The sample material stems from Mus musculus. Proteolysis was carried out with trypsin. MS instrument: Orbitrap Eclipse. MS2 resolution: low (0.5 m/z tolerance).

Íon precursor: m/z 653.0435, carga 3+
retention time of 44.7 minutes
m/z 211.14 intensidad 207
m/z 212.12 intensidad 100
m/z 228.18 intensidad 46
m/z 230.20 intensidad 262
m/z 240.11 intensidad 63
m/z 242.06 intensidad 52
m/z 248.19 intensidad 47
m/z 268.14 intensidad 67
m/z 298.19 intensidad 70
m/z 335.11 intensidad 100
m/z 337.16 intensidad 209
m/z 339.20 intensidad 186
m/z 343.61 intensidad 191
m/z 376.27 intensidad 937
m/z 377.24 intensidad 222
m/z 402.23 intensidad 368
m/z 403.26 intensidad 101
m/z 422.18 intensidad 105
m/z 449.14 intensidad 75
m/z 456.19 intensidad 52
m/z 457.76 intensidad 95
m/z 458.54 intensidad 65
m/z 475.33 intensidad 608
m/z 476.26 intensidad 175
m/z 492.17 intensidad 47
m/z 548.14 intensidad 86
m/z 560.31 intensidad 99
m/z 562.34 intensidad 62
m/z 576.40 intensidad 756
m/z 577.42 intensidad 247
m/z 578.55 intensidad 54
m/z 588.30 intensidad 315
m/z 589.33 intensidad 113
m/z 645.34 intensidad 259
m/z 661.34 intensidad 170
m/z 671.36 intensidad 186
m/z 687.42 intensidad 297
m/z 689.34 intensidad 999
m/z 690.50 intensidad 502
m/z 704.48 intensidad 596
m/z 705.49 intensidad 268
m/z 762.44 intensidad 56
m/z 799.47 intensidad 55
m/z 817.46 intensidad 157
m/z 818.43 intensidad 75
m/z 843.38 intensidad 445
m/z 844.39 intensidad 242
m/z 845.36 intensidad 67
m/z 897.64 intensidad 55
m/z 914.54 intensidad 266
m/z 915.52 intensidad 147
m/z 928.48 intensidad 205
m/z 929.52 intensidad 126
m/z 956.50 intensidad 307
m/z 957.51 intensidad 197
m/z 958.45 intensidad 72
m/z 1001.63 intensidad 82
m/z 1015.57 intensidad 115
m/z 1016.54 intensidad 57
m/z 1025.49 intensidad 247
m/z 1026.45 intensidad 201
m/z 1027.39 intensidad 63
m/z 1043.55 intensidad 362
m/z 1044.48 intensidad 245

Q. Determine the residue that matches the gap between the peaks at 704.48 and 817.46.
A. For a gap of 112.98, the match is leucine or isoleucine (L/I), with residue mass 113.08.

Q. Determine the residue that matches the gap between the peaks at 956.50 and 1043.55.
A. Observed 87.05, residue mass 87.03, matched to serine (S).

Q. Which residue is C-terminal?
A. K, that is, lysine.

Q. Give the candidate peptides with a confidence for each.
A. [+229.1629]-GDWTPGLSPIQTVK[+229.1629] (prob. 0.99)

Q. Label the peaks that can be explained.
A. y1 +K[+229.1629] (376.27) | y2 +V (475.33) | y3 +T (576.40) | y4 +Q (704.48) | y5 +I (817.46) | y6 +P (914.54) | y6++ (457.76) | y7 +S (1001.63) | b2 +[+229.1629]-GD (402.23) | b3 +W (588.30) | b4 +T (689.34) | b6 +PG (843.38) | b7 +L (956.50) | b8 +S (1043.55) | y4-NH3 (687.42) | y5-H2O (799.47) | y6-NH3 (897.64) | b4-H2O (671.36) | b8-H2O (1025.49) | a3 (560.31) | a4 (661.34) | y1 13C (377.24) | b2 13C (403.26) | y2 13C (476.26) | y3 13C (577.42) | b3 13C (589.33) | b4 13C (690.50) | y4 13C (705.49) | y5 13C (818.43) | b6 13C (844.39) | y6 13C (915.52) | b7 13C (957.51) | b8-H2O 13C (1026.45) | b8 13C (1044.48)

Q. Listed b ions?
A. b2, b3, b4, b6, b7 and b8.

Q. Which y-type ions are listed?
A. y1, y2, y3, y4, y5, y6 and y7.

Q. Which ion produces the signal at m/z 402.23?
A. m/z 402.23 is identified as b2, representing the first 2 residues (GD), charge 1+.